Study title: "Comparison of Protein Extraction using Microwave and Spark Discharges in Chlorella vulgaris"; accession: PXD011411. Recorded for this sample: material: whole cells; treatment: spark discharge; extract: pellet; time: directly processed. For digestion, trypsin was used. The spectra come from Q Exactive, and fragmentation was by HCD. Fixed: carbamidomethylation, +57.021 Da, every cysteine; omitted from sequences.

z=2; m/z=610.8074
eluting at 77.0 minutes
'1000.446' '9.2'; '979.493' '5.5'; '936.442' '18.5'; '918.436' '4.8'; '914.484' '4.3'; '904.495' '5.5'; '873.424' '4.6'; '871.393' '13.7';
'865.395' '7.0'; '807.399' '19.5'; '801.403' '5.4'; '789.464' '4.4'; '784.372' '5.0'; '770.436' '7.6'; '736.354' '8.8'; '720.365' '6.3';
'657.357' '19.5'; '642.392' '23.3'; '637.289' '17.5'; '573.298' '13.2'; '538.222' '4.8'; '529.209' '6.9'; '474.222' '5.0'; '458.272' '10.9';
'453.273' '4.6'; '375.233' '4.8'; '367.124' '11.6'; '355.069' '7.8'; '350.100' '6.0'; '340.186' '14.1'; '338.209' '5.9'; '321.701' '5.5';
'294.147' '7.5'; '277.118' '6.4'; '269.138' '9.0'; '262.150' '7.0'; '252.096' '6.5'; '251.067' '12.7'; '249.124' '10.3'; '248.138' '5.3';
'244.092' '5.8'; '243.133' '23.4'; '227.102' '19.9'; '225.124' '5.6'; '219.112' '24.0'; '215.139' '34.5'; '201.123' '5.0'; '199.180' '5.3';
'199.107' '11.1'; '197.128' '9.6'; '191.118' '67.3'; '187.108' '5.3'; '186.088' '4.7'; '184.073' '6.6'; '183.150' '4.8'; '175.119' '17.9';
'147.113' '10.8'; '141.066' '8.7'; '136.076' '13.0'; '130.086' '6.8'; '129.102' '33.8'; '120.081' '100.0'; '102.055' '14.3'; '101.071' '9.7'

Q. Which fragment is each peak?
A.
ion	m/z
y1	147.11
y2	294.15
y4	538.22
y5	637.29
y6	736.35
y7	865.40
b2	243.13
y1-H2O	129.10
y1-NH3	130.09
y2-NH3	277.12
y4-CH4SO	474.22
y7-CH4SO	801.40
y8-CH4SO	914.48
b2-H2O	225.12
b3-H2O	338.21
a1	102.06
a2	215.14

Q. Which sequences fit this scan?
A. ELLEVVDEM(ox)K
Estimated probability: 0.99

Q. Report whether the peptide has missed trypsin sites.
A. It has none.